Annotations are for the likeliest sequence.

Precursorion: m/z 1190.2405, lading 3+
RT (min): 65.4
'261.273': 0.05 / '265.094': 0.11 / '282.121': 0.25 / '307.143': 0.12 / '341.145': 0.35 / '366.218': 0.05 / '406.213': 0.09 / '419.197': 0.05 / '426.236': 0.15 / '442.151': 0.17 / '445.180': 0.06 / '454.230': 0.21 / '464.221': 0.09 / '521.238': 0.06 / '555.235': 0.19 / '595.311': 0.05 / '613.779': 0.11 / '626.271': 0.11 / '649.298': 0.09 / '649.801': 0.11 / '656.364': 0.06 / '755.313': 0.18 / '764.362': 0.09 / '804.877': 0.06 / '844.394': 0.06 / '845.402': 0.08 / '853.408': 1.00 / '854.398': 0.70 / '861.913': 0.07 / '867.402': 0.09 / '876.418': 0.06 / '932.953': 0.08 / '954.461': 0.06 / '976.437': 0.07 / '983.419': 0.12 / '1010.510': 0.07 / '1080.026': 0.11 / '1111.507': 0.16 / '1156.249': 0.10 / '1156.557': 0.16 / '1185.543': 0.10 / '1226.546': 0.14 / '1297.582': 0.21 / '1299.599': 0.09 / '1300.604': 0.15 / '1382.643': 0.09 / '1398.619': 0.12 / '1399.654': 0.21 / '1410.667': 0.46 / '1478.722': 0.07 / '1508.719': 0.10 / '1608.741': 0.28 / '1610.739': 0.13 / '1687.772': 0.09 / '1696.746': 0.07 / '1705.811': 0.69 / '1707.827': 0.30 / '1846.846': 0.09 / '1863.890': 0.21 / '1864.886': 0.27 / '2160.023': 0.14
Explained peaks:
- b2, 282.121
- y2, 307.143
- PEN internal, 341.145
- y3, 406.213
- b3, 442.151
- IPEN internal, 454.230
- y4, 521.238
- b4, 555.235
- PPLTAD internal, 595.311
- b10^2, 613.779
- b5, 626.271
- b11^2, 649.298
- b11^2 iso1, 649.801
- b6, 755.313
- y6, 764.362
- y14^2, 804.877
- y15-18^2, 844.394
- y15^2, 853.408
- b15-17^2, 867.402
- b8, 983.419
- y19^2, 1080.026
- b9, 1111.507
- b10, 1226.546
- b11, 1297.582
- y12, 1398.619
- b12, 1410.667
- y14, 1608.741
- y15, 1705.811
- b16-17, 1846.846
- b16, 1863.890
- b16 iso1, 1864.886
Top candidate: SH[Carbamidomethyl]C[Carbamidomethyl]IAEVEKDAIPENLPPLTADFAEDKDVC[Carbamidomethyl]K, 0.35; else [Carbamidomethyl]-SHC[Carbamidomethyl]IAEVEKDAIPENLPPLTADFAEDKDVC[Carbamidomethyl]K, 0.35
Localization is not certain.

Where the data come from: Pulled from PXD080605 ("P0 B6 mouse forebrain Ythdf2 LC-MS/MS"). Material from Mus musculus was analysed. Conditions of this sample: strain: C57BL/6; material: forebrain; time: postnatal day 0; genotype: wild type; treatment: Ythdf2 antibody pull-down; extract: co-immunoprecipitation, in-gel digest. Cleavage enzyme: trypsin. Note that the data were acquired on Q Exactive Plus with HCD fragmentation.